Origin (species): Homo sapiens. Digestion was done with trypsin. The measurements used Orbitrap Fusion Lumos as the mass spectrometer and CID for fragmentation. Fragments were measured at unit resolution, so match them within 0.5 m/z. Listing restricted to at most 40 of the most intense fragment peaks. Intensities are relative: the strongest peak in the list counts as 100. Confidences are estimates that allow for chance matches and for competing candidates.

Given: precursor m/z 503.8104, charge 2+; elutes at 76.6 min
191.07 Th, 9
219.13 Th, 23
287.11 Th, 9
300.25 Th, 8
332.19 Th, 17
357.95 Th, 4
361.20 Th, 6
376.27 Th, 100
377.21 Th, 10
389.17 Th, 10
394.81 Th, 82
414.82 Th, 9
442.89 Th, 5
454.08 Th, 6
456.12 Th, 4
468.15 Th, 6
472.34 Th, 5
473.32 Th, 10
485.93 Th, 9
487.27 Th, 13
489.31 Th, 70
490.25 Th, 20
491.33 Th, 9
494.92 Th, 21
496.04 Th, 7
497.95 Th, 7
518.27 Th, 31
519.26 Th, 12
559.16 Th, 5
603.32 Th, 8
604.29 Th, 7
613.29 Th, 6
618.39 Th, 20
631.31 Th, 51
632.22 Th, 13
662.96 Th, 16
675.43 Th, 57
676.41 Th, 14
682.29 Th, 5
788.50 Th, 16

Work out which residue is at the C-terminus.
Lysine, i.e. K.

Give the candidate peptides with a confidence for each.
AFLGELK[TMT6plex] (high, 99%)

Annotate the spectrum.
191.07 (a2) | 219.13 (b2) | 332.19 (b3) | 361.20 (a4) | 376.27 (y1) | 377.21 (y1+i) | 389.17 (b4) | 394.81 (y5^2) | 472.34 (y2-NH3) | 489.31 (y2) | 490.25 (y2+i) | 494.92 (precursor-H2O^2) | 518.27 (b5) | 519.26 (b5+i) | 603.32 (a6) | 613.29 (b6-H2O) | 618.39 (y3) | 631.31 (b6) | 632.22 (b6+i) | 675.43 (y4) | 676.41 (y4+i) | 788.50 (y5)